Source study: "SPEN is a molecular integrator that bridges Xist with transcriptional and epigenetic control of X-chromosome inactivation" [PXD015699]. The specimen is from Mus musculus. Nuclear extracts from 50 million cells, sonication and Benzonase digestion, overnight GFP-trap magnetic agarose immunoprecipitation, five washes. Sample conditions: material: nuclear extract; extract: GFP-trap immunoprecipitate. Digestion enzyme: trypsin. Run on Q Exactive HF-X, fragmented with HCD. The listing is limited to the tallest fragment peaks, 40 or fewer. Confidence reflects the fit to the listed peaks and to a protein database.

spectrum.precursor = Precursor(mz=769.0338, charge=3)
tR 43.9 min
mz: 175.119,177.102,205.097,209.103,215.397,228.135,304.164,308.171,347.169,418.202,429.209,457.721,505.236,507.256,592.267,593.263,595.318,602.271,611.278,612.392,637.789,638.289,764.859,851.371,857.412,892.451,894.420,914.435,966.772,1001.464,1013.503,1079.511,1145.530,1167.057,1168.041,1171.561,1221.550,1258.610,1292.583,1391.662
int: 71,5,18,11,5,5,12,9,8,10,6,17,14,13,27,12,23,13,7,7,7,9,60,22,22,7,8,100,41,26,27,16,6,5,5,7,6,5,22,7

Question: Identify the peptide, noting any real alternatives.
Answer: FGVQSERQDSSAVGFDYKER
Probability correct: 0.99

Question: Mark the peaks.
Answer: 175.119 y1, 177.102 a2, 205.097 b2, 228.135 int(VQ), 304.164 b3, 429.209 y6 2+, 457.721 y7 2+, 507.256 y8 2+, 595.318 y4, 602.271 b11-H2O 2+, 611.278 b11 2+, 637.789 b12-H2O 2+, 638.289 b12-NH3 2+, 857.412 y6, 914.435 y7, 1001.464 b18 2+, 1013.503 y8, 1079.511 y19 2+, 1171.561 y10, 1221.550 b11, 1258.610 y11, 1292.583 b12, 1391.662 b13

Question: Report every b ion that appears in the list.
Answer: b2, b3, b11, b12, b13 and b18.

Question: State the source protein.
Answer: Src substrate cortactin (Cttn, Q60598), residues 273 to 292.

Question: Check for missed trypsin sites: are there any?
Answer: Cleavage did not occur after R7 and K18; the total is 2.

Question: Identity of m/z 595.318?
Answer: m/z 595.318 corresponds to y4, i.e. the last 4 residues (YKER), charge 1+.